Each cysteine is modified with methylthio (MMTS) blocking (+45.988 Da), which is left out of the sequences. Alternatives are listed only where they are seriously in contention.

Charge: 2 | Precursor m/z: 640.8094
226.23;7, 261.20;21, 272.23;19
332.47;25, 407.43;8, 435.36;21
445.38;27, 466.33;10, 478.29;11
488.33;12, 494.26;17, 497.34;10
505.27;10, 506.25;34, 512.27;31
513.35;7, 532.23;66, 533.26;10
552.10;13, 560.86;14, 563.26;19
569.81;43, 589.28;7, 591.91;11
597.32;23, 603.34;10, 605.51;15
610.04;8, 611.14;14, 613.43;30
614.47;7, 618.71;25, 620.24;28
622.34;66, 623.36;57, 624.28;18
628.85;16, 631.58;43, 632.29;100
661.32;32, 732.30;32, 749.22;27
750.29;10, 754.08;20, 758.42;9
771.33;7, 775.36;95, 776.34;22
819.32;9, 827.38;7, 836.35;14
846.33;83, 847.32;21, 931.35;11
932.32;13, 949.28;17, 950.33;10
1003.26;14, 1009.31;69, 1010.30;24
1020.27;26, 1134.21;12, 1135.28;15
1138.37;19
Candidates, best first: {"AAEYANESLANK": "confident"}
Mods: none
Share of listed intensity explained: 59%
Backbone bonds with an ion: 10 of 11
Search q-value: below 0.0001
Species: Bemisia tabaci
Measured neutral mass: 1279.604 Da
Fragment ions:
775.36: y_7
846.33: y_8
1009.31: y_9
532.23: y_5
569.81: y_10²⁺
631.58: p-H2O²⁺
506.25: b_5
661.32: y_6
732.30: b_7-NH3
620.24: b_6
749.22: b_7
445.38: y_4
1020.27: b_10
1010.30: y_9 isotope
776.34: y_7 isotope
847.32: y_8 isotope
435.36: b_4
261.20: y_2
272.23: b_3
1138.37: y_10
949.28: b_9
605.51: y_11²⁺
836.35: b_8
932.32: b_9-NH3
488.33: b_5-H2O
931.35: b_9-H2O
478.29: a_5
950.33: b_9 isotope
533.26: y_5 isotope
750.29: b_7 isotope
505.27: y_9²⁺
819.32: b_8-NH3
758.42: y_7-NH3

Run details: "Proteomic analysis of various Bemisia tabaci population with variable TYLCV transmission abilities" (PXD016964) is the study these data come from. The sample material stems from Bemisia tabaci. Proteolysis was carried out with trypsin. The experiment used LTQ Orbitrap Velos as its mass spectrometer. Fragment tolerance: 0.5 m/z.